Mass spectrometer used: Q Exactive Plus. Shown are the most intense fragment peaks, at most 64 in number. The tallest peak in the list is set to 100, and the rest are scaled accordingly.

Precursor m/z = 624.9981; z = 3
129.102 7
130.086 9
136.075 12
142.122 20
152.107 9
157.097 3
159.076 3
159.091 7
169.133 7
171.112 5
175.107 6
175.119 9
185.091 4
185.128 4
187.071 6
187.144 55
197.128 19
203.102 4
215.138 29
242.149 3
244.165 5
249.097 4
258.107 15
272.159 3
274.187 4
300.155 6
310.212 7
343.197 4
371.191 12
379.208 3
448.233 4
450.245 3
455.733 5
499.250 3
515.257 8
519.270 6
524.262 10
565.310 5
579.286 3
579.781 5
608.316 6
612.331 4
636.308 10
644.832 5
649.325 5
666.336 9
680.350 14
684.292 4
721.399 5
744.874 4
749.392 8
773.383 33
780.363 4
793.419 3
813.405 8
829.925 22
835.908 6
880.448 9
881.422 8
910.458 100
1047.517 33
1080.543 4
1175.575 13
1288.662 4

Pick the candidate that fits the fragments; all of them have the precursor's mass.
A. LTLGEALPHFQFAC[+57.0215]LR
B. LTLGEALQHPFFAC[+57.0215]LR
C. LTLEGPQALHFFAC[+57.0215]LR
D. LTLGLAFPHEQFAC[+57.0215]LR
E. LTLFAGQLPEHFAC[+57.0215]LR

Pick B, LTLGEALQHPFFAC[+57.0215]LR.

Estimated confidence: secure, 99%
Assigned peaks:
- 159.076: internal GE-CO
- 171.112: internal LG
- 175.119: y1
- 185.128: internal AL
- 187.071: internal GE
- 187.144: a2
- 197.128: b2-H2O
- 215.138: b2
- 242.149: internal LQ
- 258.107: internal GEA
- 272.159: internal TLG
- 300.155: internal LGE
- 310.212: b3-H2O
- 371.191: internal LGEA
- 379.208: internal LQH
- 448.233: y3
- 450.245: internal ALQH
- 455.733: y7++
- 519.270: y4
- 524.262: y8++
- 579.781: y9-NH3++
- 644.832: y10++
- 666.336: y5
- 680.350: y11++
- 744.874: y12++
- 773.383: y13++
- 813.405: y6
- 829.925: y14++
- 880.448: y15++
- 910.458: y7
- 1047.517: y8
- 1175.575: y9
- 1288.662: y10